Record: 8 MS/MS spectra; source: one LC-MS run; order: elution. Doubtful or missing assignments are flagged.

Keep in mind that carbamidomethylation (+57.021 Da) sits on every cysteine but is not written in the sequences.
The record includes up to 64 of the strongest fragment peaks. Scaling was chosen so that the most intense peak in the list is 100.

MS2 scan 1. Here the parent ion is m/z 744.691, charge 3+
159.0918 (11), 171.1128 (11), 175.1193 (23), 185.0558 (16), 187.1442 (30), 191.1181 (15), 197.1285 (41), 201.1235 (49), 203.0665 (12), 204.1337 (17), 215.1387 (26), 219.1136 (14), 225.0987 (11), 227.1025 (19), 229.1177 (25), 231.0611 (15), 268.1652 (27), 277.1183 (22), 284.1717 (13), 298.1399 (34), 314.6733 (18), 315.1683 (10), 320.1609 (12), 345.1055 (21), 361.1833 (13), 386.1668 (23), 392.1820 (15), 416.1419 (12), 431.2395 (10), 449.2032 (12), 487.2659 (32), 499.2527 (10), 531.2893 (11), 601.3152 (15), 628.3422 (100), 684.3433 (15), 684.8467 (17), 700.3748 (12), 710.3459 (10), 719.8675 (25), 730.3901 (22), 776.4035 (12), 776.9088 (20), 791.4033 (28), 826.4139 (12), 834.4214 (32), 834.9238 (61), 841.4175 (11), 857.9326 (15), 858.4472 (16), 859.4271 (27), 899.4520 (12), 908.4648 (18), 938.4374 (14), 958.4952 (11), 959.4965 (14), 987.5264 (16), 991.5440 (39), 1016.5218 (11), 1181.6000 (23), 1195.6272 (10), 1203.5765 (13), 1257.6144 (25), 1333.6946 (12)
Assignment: DDNATYIAWGHSTVVNPWGK selected as M+1, 0.99
Labelled peaks: y2+ = 204.13, y4+ = 487.27, y5+ = 601.32, y6+ = 700.37, y9+ = 987.53, y11+ = 1181.60, y12++ = 684.34, y13++ = 719.87, y14++ = 776.40, y15++ = 857.93, y16++ = 908.46, b2+ = 231.06, b3+ = 345.11, b4+ = 416.14, y16-H2O++ = 899.45, a2+ = 203.07, immonium W = 159.09, y12++ isotope = 684.85, y14++ isotope = 776.91

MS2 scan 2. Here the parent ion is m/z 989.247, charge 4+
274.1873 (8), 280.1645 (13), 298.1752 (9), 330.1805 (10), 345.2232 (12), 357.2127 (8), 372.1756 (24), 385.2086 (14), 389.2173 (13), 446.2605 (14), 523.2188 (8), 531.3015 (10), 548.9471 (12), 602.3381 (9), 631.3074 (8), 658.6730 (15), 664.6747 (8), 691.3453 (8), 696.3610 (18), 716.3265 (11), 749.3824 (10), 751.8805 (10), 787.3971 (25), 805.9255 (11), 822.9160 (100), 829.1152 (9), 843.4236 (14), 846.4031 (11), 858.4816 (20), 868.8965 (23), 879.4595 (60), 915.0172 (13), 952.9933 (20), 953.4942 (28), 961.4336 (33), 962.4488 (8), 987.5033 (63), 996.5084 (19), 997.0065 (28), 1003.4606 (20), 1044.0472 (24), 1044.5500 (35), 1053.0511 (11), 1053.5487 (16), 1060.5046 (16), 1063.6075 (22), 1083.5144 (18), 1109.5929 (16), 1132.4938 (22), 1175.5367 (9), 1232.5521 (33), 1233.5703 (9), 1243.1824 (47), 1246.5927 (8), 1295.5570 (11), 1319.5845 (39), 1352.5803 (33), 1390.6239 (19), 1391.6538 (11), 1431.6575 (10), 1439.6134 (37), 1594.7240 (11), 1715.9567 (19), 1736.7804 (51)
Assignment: FPGFIEPHQHAIQAAIFSILPSISGYECFSYAEVK, 0.99
Labelled peaks: y4+ = 446.26, y6+ = 696.36, y7+ = 843.42, y8+ = 1003.46, y9+ = 1132.49, y10+ = 1295.56, y11+ = 1352.58, y12+ = 1439.61, y15+ = 1736.78, y15++ = 868.90, b6+ = 691.35, b11++ = 631.31, b13++ = 751.88, b14++ = 787.40, b15++ = 822.92, b15+++ = 548.95, b16++ = 879.46, b17++ = 952.99, b18++ = 996.51, b18+++ = 664.67, b19++ = 1053.05, b20++ = 1109.59, y3-H2O+ = 357.21, b18-H2O++ = 987.50, b19-H2O++ = 1044.05, int. LPS-H2O = 280.16, int. LPS = 298.18, int. PSIS = 385.21, b17++ isotope = 953.49, b18++ isotope = 997.01, b19-H2O++ isotope = 1044.55, b19++ isotope = 1053.55

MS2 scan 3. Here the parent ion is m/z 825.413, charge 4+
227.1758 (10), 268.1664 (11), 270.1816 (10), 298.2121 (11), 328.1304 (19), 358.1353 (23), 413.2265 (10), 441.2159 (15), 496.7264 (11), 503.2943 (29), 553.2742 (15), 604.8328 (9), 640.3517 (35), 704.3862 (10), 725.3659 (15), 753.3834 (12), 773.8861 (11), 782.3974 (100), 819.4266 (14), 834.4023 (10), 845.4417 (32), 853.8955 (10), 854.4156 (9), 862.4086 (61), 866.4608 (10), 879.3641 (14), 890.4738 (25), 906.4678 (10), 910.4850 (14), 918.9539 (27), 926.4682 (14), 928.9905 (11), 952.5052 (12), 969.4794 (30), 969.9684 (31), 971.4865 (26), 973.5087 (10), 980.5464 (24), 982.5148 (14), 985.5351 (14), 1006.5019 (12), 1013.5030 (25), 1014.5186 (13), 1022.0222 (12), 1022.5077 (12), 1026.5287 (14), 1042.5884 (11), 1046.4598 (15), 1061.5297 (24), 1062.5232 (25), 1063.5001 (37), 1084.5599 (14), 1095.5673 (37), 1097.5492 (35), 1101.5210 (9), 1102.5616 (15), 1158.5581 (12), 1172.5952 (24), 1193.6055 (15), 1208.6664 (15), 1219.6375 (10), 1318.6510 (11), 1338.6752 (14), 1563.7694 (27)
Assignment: NDQMYNLLAIALTLCPQQLDENVHSQLR selected as M+1, 0.90
Labelled peaks: y4+ = 503.29, y5+ = 640.35, y8+ = 982.51, y11+ = 1338.68, y13+ = 1563.77, y13++ = 782.40, y14++ = 862.41, y15++ = 918.95, y16++ = 969.48, y18++ = 1061.53, b3+ = 358.14, b7+ = 879.36, b9+ = 1063.50, y10-NH3+ = 1193.61, y12-NH3++ = 725.37, y13-NH3++ = 773.89, y14-NH3++ = 853.90, b9-NH3+ = 1046.46, b10-H2O+ = 1158.56, int. LL = 227.18, int. LLA = 298.21

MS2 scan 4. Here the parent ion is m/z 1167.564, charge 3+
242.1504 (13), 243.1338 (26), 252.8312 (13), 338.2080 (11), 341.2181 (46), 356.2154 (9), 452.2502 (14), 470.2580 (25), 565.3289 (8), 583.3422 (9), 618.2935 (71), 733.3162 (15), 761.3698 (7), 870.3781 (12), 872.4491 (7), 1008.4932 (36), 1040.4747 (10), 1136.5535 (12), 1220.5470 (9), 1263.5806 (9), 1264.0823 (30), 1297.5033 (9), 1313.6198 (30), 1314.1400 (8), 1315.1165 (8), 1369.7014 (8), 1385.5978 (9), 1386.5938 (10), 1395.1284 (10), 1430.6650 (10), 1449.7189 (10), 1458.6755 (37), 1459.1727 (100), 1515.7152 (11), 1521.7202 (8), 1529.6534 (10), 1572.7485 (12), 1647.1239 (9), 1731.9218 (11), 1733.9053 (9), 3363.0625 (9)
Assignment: ELLNIGAYVSWIQ[+0.9840]DHLVQAEYWHDPMNEK selected as M+1, 0.70; else ELLNIGAYVSWIQDHLVQ[+0.9840]AEYWHDPMNEK selected as M+1, 0.20
Labelled peaks for the leading candidate: y5+ = 618.29, y6+ = 733.32, y7+ = 870.38, y19++ = 1220.55, y20++ = 1264.08, y21++ = 1313.62, y22++ = 1395.13, y23++ = 1430.67, y24++ = 1459.17, y25++ = 1515.72, y26++ = 1572.75, b2+ = 243.13, b3+ = 356.22, b4+ = 470.26, b5+ = 583.34, y12-H2O+ = 1529.65, b3-H2O+ = 338.21, b4-H2O+ = 452.25, b5-H2O+ = 565.33, int. IGA = 242.15, int. LLN = 341.22

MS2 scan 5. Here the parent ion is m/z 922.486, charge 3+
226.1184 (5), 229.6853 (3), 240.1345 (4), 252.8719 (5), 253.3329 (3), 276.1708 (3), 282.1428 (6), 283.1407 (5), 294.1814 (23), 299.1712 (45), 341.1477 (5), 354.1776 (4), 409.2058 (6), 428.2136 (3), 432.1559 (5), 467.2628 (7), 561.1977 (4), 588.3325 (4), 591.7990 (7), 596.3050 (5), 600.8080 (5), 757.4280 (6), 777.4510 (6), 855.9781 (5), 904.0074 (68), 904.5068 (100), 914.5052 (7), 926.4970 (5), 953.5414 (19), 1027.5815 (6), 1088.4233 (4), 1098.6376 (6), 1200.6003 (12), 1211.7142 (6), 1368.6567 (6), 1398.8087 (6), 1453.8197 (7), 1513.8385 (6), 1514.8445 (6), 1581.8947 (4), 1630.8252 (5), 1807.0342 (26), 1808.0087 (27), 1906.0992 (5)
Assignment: NAIEDGCVVPGAGALEIAIHAALIDFK selected as M+1, 0.99
Labelled peaks: y2+ = 294.18, y3+ = 409.21, y7+ = 777.45, y8+ = 914.51, y9+ = 1027.58, y10+ = 1098.64, y11+ = 1211.71, y13+ = 1453.82, y15+ = 1581.89, y18+ = 1807.03, y18++ = 904.01, y19+ = 1906.10, y19++ = 953.54, b3+ = 299.17, b4+ = 428.21, y2-H2O+ = 276.17, b3-NH3+ = 282.14, int. PGA = 226.12, int. PGAG = 283.14, int. PGAGA = 354.18, int. DGCV = 432.16, int. PGAGAL = 467.26, y18++ isotope = 904.51

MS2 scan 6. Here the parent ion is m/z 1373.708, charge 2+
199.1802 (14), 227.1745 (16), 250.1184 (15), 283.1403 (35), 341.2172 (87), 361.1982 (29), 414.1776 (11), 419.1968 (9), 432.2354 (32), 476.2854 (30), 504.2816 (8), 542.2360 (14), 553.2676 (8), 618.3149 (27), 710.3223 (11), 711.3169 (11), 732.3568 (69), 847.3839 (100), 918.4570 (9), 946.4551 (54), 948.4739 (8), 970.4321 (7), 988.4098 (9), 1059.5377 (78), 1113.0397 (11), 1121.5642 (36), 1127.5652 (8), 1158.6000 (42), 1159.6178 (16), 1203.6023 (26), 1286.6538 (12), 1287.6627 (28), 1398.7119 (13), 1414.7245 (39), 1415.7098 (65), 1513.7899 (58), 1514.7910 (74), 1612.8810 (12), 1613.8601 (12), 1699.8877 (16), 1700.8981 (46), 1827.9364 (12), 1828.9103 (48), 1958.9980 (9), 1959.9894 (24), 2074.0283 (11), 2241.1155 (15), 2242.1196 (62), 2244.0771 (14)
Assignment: LINYPANMQSVVQQVLVDNWAWR selected as M+2, 0.50; else LINYPANMQ[+0.9840]SVVQQVLVDNWAWR selected as M+1, 0.25; else LINYPAN[+0.9840]MQSVVQQVLVDNWAWR selected as M+1, 0.15; else LINYPANMQSVVQQ[+0.9840]VLVDNWAWR selected as M+1, 0.05
Labelled peaks for the leading candidate: y2+ = 361.20, y3+ = 432.24, y4+ = 618.31, y5+ = 732.36, y6+ = 847.38, y7+ = 946.46, y8+ = 1059.54, y9+ = 1158.60, y10+ = 1286.65, y11+ = 1414.72, y12+ = 1513.79, y14+ = 1699.89, y15+ = 1827.94, y16+ = 1959.00, y19+ = 2241.12, b2+ = 227.17, b3+ = 341.22, b4+ = 504.28, a2+ = 199.18, a4+ = 476.29, int. PAN = 283.14, int. PANM = 414.18, int. PANMQ = 542.24, y10+ isotope = 1287.66, y12+ isotope = 1514.79, y14+ isotope = 1700.90, y16+ isotope = 1959.99, y19+ isotope = 2242.12

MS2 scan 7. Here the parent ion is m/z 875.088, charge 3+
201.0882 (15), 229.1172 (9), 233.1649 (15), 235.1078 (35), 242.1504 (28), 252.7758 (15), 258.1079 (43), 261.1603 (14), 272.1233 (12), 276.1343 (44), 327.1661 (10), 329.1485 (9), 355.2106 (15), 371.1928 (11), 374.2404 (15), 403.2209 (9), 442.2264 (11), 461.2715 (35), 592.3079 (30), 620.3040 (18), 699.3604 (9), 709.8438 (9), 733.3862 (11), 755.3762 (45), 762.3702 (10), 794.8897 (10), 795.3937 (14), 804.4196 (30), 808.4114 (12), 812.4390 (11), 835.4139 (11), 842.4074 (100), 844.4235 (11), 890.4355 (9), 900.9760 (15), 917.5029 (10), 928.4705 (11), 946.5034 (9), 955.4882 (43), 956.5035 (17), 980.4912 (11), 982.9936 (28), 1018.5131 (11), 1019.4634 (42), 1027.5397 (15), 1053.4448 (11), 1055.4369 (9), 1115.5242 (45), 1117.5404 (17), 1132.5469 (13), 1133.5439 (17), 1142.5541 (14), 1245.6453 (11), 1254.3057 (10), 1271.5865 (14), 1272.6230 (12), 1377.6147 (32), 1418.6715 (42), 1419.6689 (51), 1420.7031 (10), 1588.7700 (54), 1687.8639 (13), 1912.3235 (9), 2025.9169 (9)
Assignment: FLGEDSIQELIDFCLSYMSNIK selected as M+1, 0.99
Labelled peaks: y3+ = 374.24, y4+ = 461.27, y5+ = 592.31, y6+ = 755.38, y7+ = 842.41, y8+ = 955.49, y9+ = 1115.52, y11+ = 1377.61, b2+ = 261.16, b7+ = 762.37, b8+ = 890.44, b9+ = 1019.46, b10+ = 1132.55, b11+ = 1245.65, a2+ = 233.16, int. IQE = 371.19, b10+ isotope = 1133.54

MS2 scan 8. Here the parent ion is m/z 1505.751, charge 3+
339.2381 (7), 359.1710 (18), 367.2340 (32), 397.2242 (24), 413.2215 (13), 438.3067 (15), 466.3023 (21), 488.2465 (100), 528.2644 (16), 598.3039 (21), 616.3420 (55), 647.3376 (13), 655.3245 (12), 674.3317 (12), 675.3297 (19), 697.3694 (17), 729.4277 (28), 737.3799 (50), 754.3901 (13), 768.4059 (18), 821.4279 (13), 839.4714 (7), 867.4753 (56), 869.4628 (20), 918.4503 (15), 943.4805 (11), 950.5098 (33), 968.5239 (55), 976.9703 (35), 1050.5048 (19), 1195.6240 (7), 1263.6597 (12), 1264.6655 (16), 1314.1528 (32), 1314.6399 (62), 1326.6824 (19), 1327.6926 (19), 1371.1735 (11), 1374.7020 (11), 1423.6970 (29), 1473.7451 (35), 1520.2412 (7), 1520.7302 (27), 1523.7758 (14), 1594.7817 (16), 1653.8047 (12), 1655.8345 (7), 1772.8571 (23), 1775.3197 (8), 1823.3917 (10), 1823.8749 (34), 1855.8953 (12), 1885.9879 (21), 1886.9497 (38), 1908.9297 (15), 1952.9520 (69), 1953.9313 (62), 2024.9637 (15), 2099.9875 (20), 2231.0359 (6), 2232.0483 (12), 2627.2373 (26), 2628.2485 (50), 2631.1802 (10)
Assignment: VPLGVCAGITPFNFPAMIPLWMFPMAMVCGNTYVIKPSER selected as M+3, 0.95
Labelled peaks: y4+ = 488.25, y5+ = 616.34, y6+ = 729.43, y11+ = 1263.66, y12+ = 1423.70, y14+ = 1653.80, y16+ = 1855.90, y17+ = 1952.95, y17++ = 976.97, y18+ = 2099.99, y18++ = 1050.50, y19+ = 2231.04, y22+ = 2627.24, y22++ = 1314.15, y26++ = 1520.24, y31++ = 1823.39, b4+ = 367.23, b5+ = 466.30, b7+ = 697.37, b8+ = 754.39, b9+ = 867.48, b10+ = 968.52, b13+ = 1326.68, b14+ = 1473.75, b17+ = 1772.86, b18+ = 1885.99, b10-H2O+ = 950.51, a4+ = 339.24, a5+ = 438.31, int. PFN = 359.17, int. PLW = 397.22, int. PAMI = 413.22, int. PLWM = 528.26, int. PLGVCA = 598.30, int. PFNFPA = 674.33, int. PLWMF = 675.33, y11+ isotope = 1264.67, b13+ isotope = 1327.69, y26++ isotope = 1520.73, y19+ isotope = 2232.05, y22+ isotope = 2628.25

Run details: Species of origin: Nematostella vectensis. Proteolytic enzyme: trypsin. The mass spectrometer used was Q Exactive, with HCD as the fragmentation method.